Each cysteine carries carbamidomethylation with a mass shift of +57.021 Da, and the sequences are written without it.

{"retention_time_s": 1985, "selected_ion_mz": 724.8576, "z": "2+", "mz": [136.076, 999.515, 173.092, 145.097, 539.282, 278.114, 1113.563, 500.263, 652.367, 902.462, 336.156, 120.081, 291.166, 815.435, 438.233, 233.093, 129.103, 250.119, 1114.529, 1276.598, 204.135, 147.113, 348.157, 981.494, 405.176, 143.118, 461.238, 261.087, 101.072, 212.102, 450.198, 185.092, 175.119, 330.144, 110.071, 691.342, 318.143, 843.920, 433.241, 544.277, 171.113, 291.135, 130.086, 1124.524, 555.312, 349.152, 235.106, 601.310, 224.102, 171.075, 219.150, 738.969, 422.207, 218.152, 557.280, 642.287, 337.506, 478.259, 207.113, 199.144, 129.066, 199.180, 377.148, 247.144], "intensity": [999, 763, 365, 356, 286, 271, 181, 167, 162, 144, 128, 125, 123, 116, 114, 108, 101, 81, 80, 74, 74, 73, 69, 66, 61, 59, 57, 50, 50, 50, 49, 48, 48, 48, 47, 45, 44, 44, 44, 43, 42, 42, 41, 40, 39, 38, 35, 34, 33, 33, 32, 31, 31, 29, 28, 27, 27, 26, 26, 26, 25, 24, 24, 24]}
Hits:
1. TAYNPSYITFSGK (prob. 99%)
Monoisotopic mass: 1447.6983 Da
Precursor mass error: +1.6 ppm
Explained intensity: 79%
Species: Anaerostipes caccae
Observed mass: 1447.701 Da
Residues whose order the peaks leave open: T1-A2
Explained peaks:
136.076 → immonium Y
999.515 → y9
173.092 → b2
145.097 → a2
539.282 → y5
278.114 → internal-YN
1113.563 → y10
500.263 → y9²⁺
652.367 → y6
902.462 → y8
336.156 → b3
120.081 → immonium F
291.166 → y3
815.435 → y7
438.233 → y4
129.103 → y1-H2O
250.119 → internal-YN-CO
204.135 → y2
147.113 → y1
348.157 → internal-PSY
461.238 → internal-PSYI
212.102 → internal-NP
450.198 → b4
185.092 → internal-PS
330.144 → internal-PSY-H2O
318.143 → b3-H2O
130.086 → y1-NH3
349.152 → internal-AYN
235.106 → internal-AY
557.280 → y10²⁺
207.113 → internal-AY-CO

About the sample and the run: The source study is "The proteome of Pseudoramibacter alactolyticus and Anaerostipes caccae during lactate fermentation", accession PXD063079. The study's record names Anaerostipes caccae and Pseudoramibacter alactolyticus. Experimental condition: material: cells; time: mid-exponential phase. The sample was digested using trypsin. Fragmentation: HCD; instrument: Q Exactive.